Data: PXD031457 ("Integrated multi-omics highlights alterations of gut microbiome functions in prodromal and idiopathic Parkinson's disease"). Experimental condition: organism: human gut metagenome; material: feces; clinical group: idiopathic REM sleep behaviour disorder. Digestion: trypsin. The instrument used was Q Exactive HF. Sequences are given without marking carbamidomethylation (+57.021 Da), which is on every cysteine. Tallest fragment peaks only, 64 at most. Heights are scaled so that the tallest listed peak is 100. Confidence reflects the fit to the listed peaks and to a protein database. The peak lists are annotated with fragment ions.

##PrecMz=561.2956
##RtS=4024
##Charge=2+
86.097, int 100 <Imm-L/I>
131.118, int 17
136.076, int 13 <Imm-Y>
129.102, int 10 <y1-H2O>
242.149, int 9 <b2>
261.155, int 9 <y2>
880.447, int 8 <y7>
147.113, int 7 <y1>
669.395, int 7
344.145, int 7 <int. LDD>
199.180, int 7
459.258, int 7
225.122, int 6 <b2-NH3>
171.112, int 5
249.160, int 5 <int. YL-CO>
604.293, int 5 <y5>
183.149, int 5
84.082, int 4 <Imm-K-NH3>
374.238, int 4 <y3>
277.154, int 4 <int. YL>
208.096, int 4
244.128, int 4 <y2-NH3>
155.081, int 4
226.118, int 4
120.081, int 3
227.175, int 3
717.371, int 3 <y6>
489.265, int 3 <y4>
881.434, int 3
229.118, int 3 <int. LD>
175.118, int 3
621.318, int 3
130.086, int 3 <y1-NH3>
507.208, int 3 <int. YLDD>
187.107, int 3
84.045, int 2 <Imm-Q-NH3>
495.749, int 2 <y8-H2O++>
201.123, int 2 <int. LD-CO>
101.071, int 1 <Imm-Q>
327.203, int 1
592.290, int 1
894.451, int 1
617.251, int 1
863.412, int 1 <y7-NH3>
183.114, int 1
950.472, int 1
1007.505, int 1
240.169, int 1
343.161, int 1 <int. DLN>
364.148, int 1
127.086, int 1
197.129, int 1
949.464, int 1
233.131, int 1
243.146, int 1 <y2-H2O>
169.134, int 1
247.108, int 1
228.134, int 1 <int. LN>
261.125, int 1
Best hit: IQYLDDLNK
Confidence: near certain, 99%
Formula: C50H80N12O17; Error: +0.2 ppm; Intensity explained: 70%; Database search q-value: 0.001; Order not fixed by the main ion series: I1-Q2